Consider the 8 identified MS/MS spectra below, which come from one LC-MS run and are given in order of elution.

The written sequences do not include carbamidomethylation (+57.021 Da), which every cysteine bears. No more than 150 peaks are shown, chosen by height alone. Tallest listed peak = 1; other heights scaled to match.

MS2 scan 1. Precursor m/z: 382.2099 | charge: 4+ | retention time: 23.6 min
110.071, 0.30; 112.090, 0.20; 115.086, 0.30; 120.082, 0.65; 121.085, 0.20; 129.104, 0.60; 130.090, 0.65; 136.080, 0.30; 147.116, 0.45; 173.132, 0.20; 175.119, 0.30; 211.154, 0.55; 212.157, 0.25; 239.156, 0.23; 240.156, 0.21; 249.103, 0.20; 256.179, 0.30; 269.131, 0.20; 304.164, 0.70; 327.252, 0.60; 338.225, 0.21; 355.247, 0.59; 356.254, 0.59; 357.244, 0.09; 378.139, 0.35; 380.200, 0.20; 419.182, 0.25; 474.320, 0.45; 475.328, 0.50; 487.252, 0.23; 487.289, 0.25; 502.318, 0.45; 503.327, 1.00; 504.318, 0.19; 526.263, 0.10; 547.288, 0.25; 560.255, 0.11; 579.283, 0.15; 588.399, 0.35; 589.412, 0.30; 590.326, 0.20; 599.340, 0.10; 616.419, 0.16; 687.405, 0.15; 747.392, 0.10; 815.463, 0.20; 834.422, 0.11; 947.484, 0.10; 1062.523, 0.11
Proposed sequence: AIQHEISSLKDER
Confidence: 90%
PTMs: none
Formula: C64H108N20O23
Calculated monoisotopic mass: 1524.7896 Da
Cleavages seen: 7 of 12
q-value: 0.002
Precursor neutral mass: 1524.810 Da
Stretches of unproven order: A1-E5, S8-L9
Marked peaks:
imm(H) 110.071
y1 175.119
y2 304.164
y3 419.182
y4 547.288
b5 579.283
y6 747.392
y7 834.422

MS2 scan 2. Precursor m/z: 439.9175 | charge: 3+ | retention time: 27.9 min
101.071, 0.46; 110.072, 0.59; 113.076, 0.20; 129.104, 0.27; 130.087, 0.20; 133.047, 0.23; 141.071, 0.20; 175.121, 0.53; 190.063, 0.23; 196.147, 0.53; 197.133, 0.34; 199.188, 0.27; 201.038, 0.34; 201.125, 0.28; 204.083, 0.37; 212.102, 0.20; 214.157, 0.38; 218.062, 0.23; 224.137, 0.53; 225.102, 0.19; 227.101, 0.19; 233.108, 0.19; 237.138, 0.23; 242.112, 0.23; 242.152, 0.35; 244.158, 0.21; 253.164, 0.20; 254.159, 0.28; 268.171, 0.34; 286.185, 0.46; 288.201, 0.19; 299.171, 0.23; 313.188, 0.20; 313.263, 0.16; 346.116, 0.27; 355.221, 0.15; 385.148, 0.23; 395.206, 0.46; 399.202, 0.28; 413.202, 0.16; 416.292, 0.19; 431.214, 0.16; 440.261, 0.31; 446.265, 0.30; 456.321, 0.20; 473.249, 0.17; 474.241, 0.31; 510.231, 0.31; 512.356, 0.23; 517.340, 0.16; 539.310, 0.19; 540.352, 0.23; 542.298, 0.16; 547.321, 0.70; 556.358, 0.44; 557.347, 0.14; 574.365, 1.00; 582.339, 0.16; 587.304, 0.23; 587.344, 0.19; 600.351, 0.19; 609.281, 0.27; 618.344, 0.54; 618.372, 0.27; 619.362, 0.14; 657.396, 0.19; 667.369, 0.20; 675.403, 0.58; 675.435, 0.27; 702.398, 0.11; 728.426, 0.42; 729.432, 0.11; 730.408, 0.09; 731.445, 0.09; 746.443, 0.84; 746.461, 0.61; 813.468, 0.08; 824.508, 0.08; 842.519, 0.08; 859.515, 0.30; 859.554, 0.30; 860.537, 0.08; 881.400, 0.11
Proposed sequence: GCQLIATGTLRK
Confidence: 99%
PTMs: only the fixed ones
Formula: C55H100N18O17S
Calculated monoisotopic mass: 1316.7235 Da
Cleavages seen: 8 of 11
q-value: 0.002
Precursor neutral mass: 1316.731 Da
Stretches of unproven order: G1-C2, L10-K12
Marked peaks:
imm(Q) 101.071
y1-NH3 130.087
a2 190.063
b2 218.062
y2-NH3 286.185
b3 346.116
y3 416.292
y4 517.340
y5-H2O 556.358
y5-NH3 557.347
y5 574.365
y6-H2O 657.396
y6 675.403
y7-H2O 728.426
y7-H2O isotope 729.432
y7 746.443
y8-NH3 842.519
y8 859.515

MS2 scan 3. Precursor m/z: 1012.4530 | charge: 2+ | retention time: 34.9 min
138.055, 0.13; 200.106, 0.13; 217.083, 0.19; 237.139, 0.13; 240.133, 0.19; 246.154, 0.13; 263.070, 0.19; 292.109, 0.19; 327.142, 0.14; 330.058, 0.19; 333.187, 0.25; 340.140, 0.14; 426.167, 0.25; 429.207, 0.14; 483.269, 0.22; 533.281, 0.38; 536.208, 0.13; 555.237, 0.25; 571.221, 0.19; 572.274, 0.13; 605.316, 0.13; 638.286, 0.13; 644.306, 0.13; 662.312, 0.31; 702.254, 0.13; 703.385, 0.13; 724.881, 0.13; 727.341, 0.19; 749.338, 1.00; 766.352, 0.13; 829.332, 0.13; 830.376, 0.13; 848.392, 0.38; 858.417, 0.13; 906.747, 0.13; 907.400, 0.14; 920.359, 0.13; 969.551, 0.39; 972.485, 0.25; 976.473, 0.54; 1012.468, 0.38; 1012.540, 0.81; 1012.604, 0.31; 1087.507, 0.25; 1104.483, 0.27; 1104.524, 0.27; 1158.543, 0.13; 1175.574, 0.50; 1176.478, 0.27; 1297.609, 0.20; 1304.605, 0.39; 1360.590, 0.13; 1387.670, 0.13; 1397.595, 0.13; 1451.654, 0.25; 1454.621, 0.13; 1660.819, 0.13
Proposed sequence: SELQDM(ox)EAQQVSEAESAR
Confidence: 99%
PTMs: oxidation on M6
Formula: C79H130N24O36S
Calculated monoisotopic mass: 2022.8800 Da
Cleavages seen: 11 of 17
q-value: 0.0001
Precursor neutral mass: 2022.891 Da
Stretches of unproven order: S1-E2, L3-D5, E13-E15, A17-R18
Marked peaks:
b2 217.083
y2 246.154
int. DM(ox) 263.070
y3 333.187
b5-H2O 555.237
y6-H2O 644.306
y6 662.312
y7 749.338
b8 920.359
y9 976.473
y10-NH3 1087.507
y10 1104.524
y11-NH3 1158.543
y11 1175.574
b10 1176.478
y12 1304.605
y13 1451.654

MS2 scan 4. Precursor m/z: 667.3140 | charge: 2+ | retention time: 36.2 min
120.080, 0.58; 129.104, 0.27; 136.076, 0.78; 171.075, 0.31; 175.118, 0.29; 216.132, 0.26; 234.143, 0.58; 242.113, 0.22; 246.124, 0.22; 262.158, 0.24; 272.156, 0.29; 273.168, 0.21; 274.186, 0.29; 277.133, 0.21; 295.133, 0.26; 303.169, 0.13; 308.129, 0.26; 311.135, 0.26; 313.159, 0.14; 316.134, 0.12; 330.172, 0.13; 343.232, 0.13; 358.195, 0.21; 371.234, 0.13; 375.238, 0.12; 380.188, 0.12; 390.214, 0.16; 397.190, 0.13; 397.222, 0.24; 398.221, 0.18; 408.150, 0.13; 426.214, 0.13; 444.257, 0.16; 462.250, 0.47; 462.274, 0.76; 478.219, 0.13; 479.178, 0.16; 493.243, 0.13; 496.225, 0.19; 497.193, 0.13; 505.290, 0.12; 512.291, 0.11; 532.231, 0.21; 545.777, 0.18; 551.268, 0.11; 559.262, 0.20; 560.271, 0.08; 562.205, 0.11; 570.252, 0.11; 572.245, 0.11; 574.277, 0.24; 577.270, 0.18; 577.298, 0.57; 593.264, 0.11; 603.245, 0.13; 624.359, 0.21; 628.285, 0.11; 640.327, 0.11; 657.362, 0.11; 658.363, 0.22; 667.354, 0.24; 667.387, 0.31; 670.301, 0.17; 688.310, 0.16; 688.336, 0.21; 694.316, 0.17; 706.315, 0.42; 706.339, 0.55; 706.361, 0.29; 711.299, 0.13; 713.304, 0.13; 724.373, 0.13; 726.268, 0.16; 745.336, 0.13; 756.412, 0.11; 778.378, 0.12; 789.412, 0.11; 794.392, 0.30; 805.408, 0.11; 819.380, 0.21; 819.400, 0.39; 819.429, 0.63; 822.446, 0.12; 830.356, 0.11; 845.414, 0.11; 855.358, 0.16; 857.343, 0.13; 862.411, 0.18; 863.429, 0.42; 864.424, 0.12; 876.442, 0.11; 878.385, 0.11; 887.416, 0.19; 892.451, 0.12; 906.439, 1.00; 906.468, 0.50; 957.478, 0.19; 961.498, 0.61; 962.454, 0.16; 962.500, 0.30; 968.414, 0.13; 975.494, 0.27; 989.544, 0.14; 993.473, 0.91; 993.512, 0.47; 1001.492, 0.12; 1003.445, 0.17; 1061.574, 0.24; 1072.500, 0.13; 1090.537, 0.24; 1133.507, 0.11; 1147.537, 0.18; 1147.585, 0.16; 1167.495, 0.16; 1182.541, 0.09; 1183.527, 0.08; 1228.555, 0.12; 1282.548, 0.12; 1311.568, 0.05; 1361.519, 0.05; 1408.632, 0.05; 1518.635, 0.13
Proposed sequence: ADGPSSLEDSLSR
Confidence: 99%
PTMs: none
Formula: C53H88N16O24
Calculated monoisotopic mass: 1332.6157 Da
Cleavages seen: 11 of 12
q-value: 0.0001
Precursor neutral mass: 1332.613 Da
Stretches of unproven order: A1-D2
Marked peaks:
y1 175.118
int. GPS 242.113
y3 375.238
y4-H2O 444.257
y4 462.274
b6-H2O 497.193
y10++ 545.777
y11++ 574.277
y5 577.298
b7 628.285
y6-H2O 688.336
y6 706.339
y7 819.429
y8 906.439
y9-H2O 975.494
y9 993.473
b11 1072.500
y10 1090.537
y11 1147.537

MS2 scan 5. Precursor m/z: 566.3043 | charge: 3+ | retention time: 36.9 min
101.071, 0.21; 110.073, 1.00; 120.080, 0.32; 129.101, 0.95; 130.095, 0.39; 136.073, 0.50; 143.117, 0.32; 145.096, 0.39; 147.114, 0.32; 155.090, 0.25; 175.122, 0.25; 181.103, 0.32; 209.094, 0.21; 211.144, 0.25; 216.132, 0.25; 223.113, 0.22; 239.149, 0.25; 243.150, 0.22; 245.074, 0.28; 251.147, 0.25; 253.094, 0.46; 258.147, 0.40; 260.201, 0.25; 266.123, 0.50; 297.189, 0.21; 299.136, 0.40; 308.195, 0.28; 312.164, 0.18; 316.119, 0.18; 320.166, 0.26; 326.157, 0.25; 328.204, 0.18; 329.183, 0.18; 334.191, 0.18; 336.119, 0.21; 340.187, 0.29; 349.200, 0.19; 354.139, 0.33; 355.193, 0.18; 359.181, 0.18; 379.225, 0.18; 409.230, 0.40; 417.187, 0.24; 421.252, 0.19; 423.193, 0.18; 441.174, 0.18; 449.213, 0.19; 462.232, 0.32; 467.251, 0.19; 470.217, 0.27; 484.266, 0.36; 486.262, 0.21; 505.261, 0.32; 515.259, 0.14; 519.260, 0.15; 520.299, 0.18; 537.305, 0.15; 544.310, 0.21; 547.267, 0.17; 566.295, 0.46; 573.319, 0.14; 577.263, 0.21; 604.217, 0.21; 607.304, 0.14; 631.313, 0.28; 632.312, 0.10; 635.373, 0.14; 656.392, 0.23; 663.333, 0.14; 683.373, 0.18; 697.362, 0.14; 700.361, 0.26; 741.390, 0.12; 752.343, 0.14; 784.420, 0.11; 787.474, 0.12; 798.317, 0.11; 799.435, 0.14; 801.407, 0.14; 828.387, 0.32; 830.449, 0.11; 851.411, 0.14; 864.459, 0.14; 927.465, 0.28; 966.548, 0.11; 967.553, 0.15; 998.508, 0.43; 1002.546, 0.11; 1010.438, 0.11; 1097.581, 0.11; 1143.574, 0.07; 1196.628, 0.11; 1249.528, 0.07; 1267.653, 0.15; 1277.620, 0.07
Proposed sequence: TASGIAVVAVMCKPHR
Confidence: 99%
PTMs: only the fixed ones
Formula: C72H125N23O20S2
Calculated monoisotopic mass: 1695.8913 Da
Cleavages seen: 9 of 15
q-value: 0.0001
Precursor neutral mass: 1695.891 Da
Stretches of unproven order: T1-I5, C12-K13, P14-H15
Marked peaks:
imm(H) 110.073
a2 145.096
y1 175.122
b4-H2O 299.136
y3 409.230
y4-NH3 520.299
y5 697.362
y6 828.387
y7 927.465
y8 998.508
y9 1097.581
y10 1196.628
y11 1267.653

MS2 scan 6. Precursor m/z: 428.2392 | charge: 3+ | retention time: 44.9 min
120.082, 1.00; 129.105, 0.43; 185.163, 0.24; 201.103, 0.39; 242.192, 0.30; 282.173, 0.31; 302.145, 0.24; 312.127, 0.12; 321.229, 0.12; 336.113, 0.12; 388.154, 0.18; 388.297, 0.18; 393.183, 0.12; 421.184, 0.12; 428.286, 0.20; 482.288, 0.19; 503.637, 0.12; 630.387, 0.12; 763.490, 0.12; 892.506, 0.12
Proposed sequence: FTAAEFEVLKK
Confidence: 90%
PTMs: none
Formula: C61H95N13O17
Calculated monoisotopic mass: 1281.6969 Da
Cleavages seen: 3 of 10
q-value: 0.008
Precursor neutral mass: 1281.696 Da
Stretches of unproven order: F1-A3, E5-V8, L9-K11
Marked peaks:
imm(F) 120.082
b3-H2O 302.145
y3 388.297
y8++ 482.288
y7 892.506

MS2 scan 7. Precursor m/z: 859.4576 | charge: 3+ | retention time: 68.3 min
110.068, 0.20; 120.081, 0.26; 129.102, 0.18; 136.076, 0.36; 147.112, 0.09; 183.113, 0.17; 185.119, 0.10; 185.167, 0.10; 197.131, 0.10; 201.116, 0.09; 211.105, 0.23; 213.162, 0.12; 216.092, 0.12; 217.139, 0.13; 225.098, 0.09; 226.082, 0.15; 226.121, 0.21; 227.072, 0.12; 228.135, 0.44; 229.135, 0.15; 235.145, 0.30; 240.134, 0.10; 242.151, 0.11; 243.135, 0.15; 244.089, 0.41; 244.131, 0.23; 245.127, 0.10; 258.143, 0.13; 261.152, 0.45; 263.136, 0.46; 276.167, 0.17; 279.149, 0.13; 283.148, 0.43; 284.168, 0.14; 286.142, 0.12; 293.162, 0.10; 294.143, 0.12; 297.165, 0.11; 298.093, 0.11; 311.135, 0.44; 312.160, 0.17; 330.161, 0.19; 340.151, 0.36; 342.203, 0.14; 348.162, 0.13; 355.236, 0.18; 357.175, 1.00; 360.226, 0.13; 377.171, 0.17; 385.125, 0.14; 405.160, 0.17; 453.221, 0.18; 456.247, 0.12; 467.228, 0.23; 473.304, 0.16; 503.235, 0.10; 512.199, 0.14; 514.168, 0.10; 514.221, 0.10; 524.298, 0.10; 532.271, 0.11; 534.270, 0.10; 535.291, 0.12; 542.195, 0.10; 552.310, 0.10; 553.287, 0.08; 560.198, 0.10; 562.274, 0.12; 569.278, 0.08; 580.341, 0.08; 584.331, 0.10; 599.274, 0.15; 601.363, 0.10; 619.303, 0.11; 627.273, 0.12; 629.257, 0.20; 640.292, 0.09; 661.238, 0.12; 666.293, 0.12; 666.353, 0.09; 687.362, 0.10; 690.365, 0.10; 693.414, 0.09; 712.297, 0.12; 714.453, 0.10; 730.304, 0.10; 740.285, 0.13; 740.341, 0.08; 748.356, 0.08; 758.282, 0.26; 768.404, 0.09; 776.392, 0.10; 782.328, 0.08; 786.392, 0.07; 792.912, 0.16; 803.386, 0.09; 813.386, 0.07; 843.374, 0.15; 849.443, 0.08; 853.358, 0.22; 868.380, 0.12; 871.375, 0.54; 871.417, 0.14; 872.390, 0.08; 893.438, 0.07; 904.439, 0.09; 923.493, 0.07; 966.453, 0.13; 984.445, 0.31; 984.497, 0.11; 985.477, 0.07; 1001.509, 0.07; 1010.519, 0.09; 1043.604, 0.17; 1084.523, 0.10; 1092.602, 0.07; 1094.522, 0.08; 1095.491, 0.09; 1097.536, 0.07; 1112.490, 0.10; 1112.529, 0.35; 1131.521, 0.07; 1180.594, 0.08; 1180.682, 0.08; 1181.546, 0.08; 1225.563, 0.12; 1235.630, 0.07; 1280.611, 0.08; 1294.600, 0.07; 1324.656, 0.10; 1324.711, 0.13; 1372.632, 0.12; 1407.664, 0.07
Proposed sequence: INEIVYFLPFCHSELIQLVNK
Confidence: 99%
PTMs: only the fixed ones
Formula: C121H186N28O32S
Calculated monoisotopic mass: 2575.3509 Da
Cleavages seen: 12 of 20
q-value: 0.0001
Precursor neutral mass: 2575.351 Da
Stretches of unproven order: I1-N2, I4-F7, P9-C11, S13-L15
Marked peaks:
imm(H) 110.068
imm(F) 120.081
y1-H2O 129.102
imm(Y) 136.076
y1 147.112
b2-NH3 211.105
b2 228.135
b2 isotope 229.135
y2-NH3 244.131
y2 261.152
b3-NH3 340.151
int. EIV 342.203
b3 357.175
y3 360.226
int. CHS 385.125
int. PFC 405.160
y4 473.304
int. CHSE 514.168
b5-NH3 552.310
y5-NH3 584.331
y5 601.363
y6 714.453
y13++ 792.912
y14++ 849.443
y9 1043.604
y10 1180.682

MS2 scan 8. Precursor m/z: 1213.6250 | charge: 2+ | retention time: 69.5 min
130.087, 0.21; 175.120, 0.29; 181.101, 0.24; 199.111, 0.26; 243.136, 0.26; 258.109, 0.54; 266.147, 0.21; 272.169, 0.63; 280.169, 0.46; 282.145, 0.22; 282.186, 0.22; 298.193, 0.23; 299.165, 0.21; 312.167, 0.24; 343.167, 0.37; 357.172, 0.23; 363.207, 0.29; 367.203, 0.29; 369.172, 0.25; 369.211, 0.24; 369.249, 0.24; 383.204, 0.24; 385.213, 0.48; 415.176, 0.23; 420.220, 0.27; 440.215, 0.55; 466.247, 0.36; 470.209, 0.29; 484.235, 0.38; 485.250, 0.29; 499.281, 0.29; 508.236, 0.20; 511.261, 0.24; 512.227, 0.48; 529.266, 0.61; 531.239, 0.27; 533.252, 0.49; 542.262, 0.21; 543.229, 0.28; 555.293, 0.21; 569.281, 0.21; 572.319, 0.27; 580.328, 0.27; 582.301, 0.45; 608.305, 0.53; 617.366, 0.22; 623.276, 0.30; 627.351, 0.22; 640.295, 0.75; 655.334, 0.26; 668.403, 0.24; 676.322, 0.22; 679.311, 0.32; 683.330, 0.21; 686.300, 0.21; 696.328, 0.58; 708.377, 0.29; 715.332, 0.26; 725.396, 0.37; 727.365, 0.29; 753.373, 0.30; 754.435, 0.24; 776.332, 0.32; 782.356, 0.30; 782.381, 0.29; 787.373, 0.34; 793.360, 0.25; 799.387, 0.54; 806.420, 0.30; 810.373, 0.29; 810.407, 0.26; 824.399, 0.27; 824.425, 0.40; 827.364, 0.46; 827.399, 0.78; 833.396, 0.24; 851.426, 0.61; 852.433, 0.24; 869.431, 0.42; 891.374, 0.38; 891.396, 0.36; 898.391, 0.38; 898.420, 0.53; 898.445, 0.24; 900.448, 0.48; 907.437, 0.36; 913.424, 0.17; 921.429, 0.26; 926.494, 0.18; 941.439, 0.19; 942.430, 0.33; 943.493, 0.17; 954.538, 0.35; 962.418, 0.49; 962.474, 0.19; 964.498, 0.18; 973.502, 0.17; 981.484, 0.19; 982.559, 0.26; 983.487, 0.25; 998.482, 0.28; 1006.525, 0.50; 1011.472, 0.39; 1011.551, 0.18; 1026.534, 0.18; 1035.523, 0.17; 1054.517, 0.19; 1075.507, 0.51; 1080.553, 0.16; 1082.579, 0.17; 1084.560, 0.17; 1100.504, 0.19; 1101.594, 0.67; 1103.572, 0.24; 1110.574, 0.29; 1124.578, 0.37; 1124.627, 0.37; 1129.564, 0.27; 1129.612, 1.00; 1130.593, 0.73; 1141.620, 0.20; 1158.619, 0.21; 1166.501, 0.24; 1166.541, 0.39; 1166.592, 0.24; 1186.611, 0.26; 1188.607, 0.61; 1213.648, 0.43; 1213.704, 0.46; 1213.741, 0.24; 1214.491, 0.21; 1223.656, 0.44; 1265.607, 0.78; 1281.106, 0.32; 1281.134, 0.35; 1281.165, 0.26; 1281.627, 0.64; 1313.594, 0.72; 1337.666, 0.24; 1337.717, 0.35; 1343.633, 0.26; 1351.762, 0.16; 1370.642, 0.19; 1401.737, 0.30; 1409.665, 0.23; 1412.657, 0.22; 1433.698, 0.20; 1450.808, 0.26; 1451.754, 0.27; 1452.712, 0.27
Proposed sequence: ADTNLGNILLNVLIAPNM(ox)PCTR
Confidence: 90%
PTMs: oxidation on M18
Formula: C103H176N30O33S2
Calculated monoisotopic mass: 2425.2458 Da
Cleavages seen: 8 of 21
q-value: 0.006
Precursor neutral mass: 2425.235 Da
Stretches of unproven order: A1-N7, L9-V12, P16-M18, P19-T21
Marked peaks:
y1 175.120
y4 533.252
b7 686.300
y6-H2O 776.332
b8-NH3 782.356
b8 799.387
y7 891.374
y8-CH4SO 898.420
y8 962.418
y9 1075.507
y10 1188.607
y11-CH4SO 1223.656
b13 1351.762

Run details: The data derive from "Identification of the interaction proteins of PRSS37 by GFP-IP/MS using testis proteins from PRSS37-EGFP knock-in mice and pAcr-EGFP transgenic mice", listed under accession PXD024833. Species: Mus musculus. The study seeks interaction partners of the testis serine protease PRSS37. GFP immunoprecipitations from testis lysates of PRSS37-EGFP knock-in heterozygous mice (three) were compared with those from pAcr-EGFP transgenic mice (three), which served as negative controls for nonspecific binding to anti-GFP beads. Conditions of this sample: material: testis; genotype: PRSS37-EGFP knock-in heterozygous; extract: anti-GFP immunoprecipitation. The peptides result from digestion with trypsin. Spectra were acquired on TripleTOF 5600.